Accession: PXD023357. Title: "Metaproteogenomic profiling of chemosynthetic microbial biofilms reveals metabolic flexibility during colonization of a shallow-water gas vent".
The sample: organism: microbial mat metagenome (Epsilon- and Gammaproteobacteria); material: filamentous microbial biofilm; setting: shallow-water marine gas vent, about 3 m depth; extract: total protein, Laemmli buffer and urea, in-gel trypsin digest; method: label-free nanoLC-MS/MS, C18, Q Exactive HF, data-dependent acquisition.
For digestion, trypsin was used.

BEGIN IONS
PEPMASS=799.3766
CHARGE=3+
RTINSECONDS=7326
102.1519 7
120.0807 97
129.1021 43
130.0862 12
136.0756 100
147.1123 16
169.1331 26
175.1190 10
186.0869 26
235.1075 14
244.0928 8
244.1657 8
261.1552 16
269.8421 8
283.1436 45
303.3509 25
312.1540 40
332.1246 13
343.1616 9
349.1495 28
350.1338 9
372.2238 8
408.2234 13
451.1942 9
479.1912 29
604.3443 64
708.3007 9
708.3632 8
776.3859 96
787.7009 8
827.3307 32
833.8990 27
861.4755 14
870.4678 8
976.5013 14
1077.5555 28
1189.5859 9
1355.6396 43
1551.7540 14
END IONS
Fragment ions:
147.1123  y1 +K
261.1552  y2 +N
408.2234  y3 +F
604.3443  y5 +PV
861.4755  y7 +EK
976.5013  y8 +D
1077.5555  y9 +T
1355.6396  y11 +DY
1551.7540  y13 +PV
776.3859  y13++
833.8990  y14++ +D
186.0869  b2 +QG
349.1495  b3 +Y
129.1021  y1-H2O
130.0862  y1-NH3
332.1246  b3-NH3
479.1912  b4-NH3
827.3307  b7-H2O
235.1075  internal-YA
312.1540  internal-DPV
350.1338  internal-YAD
120.0807  imm. F
136.0756  imm. Y
Sequences that fit: {"QGYFYADPVDYTDEKPVFNK": 0.99}
Modified residues: none | Chemical formula: C112H154N24O35 | Monoisotopic mass: 2395.1008 Da | Precursor error: +3.0 ppm | Share of listed intensity explained: 79% | Backbone bonds with an ion: 12 of 19 | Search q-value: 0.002 | Precursor neutral mass: 2395.108 Da | Order not shown by the fragments: Q1-G2, F4-A6, P8-V9, D10-Y11, E14-K15, P16-V17